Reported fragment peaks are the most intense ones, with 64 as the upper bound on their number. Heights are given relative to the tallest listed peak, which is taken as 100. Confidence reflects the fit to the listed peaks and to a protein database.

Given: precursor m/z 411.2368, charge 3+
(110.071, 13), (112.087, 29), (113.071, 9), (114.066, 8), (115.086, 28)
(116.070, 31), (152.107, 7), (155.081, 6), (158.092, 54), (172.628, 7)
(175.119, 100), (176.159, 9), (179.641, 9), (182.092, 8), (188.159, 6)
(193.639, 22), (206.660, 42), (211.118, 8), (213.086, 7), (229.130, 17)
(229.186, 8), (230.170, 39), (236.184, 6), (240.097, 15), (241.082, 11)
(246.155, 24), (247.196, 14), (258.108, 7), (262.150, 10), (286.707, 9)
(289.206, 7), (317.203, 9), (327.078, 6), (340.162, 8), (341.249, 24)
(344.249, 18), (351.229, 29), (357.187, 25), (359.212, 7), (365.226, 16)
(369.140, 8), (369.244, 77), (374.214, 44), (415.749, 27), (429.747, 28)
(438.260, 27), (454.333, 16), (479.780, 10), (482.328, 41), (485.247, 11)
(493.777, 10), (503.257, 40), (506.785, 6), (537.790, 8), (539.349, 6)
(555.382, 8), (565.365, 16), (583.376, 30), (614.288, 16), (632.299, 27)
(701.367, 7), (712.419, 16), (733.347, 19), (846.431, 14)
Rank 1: [+229.1629]-RLTEEQAR
Reliability: 0.85
Other candidates: [+229.1629]-RITEEQAR [0.10]
Modified residues: a TMT 6/10/11-plex tag on the N-terminus
Chemical formula: C48[13C]4H91N16[15N]O17
Calculated monoisotopic mass: 1230.6883 Da
Error: +0.2 ppm
Matched intensity: 53%
Bond coverage: 7 of 7
Measured neutral mass: 1230.689 Da
Residues whose order the peaks leave open: none
Peak assignments for the leading candidate:
  175.12 y1
  246.16 y2
  374.21 y3
  503.26 y4
  632.30 y5
  733.35 y6
  846.43 y7
  193.64 b1++
  365.23 b4++
  429.75 b5++
  493.78 b6++
  158.09 y1-NH3
  229.13 y2-NH3
  357.19 y3-NH3
  485.25 y4-H2O
  614.29 y5-H2O
  482.33 b2-NH3
  583.38 b3-NH3
  712.42 b4-NH3
  240.10 internal-EQ-H2O
  258.11 internal-EQ
  112.09 immonium R-NH3
  230.17 tag ion

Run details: Derived from Homo sapiens. Sample conditions: strain: KKU-213; material: biliary tract cancer cells; extract: whole proteome. The proteins had been digested by trypsin. The instrument in this experiment was Q Exactive.